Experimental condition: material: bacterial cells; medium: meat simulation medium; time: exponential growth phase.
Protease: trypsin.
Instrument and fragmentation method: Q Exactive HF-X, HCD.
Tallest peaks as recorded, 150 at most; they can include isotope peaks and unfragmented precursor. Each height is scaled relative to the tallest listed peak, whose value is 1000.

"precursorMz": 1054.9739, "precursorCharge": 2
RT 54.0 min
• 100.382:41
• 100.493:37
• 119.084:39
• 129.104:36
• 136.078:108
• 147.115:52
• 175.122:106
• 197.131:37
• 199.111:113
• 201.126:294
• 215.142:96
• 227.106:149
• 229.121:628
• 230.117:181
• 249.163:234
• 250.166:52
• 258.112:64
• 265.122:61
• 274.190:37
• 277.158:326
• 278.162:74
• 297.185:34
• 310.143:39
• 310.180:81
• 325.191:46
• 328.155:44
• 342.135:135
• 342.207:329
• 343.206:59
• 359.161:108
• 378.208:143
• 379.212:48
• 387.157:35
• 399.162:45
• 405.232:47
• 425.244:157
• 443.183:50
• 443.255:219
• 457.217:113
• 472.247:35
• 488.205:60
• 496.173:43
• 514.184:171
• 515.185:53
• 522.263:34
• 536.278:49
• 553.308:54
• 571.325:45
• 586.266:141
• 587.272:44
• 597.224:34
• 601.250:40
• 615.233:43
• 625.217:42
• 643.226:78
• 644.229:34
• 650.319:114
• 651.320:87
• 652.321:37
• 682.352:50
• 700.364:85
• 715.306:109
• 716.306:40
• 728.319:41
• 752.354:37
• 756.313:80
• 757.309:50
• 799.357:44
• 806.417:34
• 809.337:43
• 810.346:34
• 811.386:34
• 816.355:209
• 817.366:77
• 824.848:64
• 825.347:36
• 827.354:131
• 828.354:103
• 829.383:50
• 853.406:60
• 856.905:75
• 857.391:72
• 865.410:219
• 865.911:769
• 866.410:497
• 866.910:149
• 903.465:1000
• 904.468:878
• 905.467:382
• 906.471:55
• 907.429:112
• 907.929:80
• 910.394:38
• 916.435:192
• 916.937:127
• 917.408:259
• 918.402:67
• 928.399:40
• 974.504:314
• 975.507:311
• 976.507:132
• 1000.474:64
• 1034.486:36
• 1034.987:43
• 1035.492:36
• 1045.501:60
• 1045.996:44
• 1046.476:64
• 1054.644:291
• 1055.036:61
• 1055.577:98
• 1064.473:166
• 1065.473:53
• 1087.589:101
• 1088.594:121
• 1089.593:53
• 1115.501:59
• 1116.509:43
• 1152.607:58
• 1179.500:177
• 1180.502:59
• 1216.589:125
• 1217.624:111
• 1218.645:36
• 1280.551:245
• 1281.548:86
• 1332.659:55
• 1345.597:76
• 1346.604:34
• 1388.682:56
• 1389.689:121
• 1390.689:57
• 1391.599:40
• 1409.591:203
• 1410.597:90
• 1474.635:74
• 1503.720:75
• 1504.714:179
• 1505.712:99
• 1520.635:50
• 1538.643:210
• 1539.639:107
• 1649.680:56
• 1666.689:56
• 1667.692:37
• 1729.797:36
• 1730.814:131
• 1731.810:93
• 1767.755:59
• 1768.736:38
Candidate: DLLTQEETDFTTEEM[+15.9949]YK
Confidence: firm
Precursor mass error: +9.0 ppm; Explained intensity: 33%; Bonds covered: 15 of 16; Observed mass: 2107.933 Da
Explained peaks: y1 at 147.115 | y2 at 310.180 | y3 at 457.217 | y4 at 586.266 | y5 at 715.306 | y6 at 816.355 | y7 at 917.408 | y8 at 1064.473 | y9 at 1179.500 | y10 at 1280.551 | y11 at 1409.591 | y12 at 1538.643 | y13 at 1666.689 | y14 at 1767.755 | b2 at 229.121 | b3 at 342.207 | b4 at 443.255 | b6 at 700.364 | y1-H2O at 129.104 | y4-CH4SO at 522.263 | y6-CH4SO at 752.354 | y7-CH4SO at 853.406 | y8-CH4SO at 1000.474 | y9-CH4SO at 1115.501 | y11-CH4SO at 1345.597 | y11-H2O at 1391.599 | y12-CH4SO at 1474.635 | y12-H2O at 1520.635 | y13-NH3 at 1649.680 | y13-H2O++ at 824.848 | b4-H2O at 425.244 | b5-H2O at 553.308 | b6-H2O at 682.352 | b7-H2O at 811.386 | a2 at 201.126 | precursor-NH3++ at 1046.476 | internal TQE at 359.161 | internal QEE at 387.157 | internal LTQE at 472.247 | internal TQEE at 488.205 | imm. Y at 136.078 | y4 isotope at 587.272 | y5 isotope at 716.306 | y6 isotope at 817.366 | y13-H2O++ isotope at 825.347 | y8 isotope at 1065.473 | y9-CH4SO isotope at 1116.509 | y9 isotope at 1180.502 | y10 isotope at 1281.548 | y11-CH4SO isotope at 1346.604 | y11 isotope at 1410.597 | y12 isotope at 1539.639 | y13 isotope at 1667.692